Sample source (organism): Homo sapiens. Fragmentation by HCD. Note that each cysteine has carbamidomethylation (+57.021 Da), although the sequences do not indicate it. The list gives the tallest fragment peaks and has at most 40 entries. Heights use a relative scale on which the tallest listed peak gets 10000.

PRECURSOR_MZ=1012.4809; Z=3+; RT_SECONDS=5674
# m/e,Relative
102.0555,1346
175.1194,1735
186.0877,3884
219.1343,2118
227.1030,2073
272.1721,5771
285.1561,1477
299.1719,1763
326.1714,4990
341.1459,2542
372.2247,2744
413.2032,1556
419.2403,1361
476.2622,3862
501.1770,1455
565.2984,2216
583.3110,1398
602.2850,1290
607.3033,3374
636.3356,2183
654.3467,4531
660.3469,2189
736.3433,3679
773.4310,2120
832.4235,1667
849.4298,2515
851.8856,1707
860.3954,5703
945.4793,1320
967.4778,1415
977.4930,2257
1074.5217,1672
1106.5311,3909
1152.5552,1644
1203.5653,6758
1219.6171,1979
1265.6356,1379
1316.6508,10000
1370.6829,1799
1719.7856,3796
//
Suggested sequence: AGPPSHIIGDEEIPENCLEQLEMGFPR
Est. probability: 99%
Formula: C131H203N35O44S2; Mass error: +1.5 ppm; Bond coverage: 16 of 26; From protein: Leucine-rich repeat-containing protein 41 (LRRC41, Q15345); Residues: 572-598; Species: Homo sapiens; Precursor neutral mass: 3034.421 Da
Labelled peaks:
102.06	Imm-E
175.12	y1
227.10	internal PE
272.17	y2
341.15	internal PEN
419.24	y3
476.26	y4
501.18	internal PENC
602.29	b12++
607.30	y5
660.35	b7
736.34	y6
773.43	b8
849.43	y7
851.89	y14-NH3++
860.40	y14++
945.48	b10
977.49	y8
1074.52	b11
1106.53	y9
1203.57	b12
1219.62	y10
1316.65	b13
1719.79	y14